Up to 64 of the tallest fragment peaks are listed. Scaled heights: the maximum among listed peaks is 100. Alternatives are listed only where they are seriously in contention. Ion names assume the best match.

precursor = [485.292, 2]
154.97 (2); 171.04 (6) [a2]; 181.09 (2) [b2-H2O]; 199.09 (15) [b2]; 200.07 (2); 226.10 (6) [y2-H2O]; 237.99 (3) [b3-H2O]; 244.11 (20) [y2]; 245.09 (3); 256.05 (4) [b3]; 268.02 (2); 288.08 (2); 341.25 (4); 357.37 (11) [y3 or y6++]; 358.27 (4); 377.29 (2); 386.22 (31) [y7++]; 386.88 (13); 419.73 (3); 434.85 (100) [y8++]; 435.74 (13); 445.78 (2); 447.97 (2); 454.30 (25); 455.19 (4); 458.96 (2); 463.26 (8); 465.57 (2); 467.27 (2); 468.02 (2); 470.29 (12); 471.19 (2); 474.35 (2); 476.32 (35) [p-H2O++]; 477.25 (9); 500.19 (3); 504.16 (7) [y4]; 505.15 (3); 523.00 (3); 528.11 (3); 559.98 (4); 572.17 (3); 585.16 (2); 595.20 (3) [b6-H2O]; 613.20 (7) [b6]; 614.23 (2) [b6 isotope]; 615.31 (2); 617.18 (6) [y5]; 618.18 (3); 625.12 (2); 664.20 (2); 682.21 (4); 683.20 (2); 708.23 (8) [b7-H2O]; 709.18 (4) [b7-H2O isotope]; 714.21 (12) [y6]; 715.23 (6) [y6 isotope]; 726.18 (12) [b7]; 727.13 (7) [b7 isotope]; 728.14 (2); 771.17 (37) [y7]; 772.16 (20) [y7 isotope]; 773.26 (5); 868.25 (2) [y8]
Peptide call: TPGPLFLPK
Chance of being right: 0.99
Mods: none | Chemical formula: C48H76N10O11 | Intensity explained: 69% | Bonds covered: 7 of 8 | Observed mass: 968.569 Da | Residues the ladder does not order: P8-K9

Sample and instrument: The protease used was trypsin. The peptide ions were fragmented by CID. Expect fragment mass errors of up to 0.5 m/z.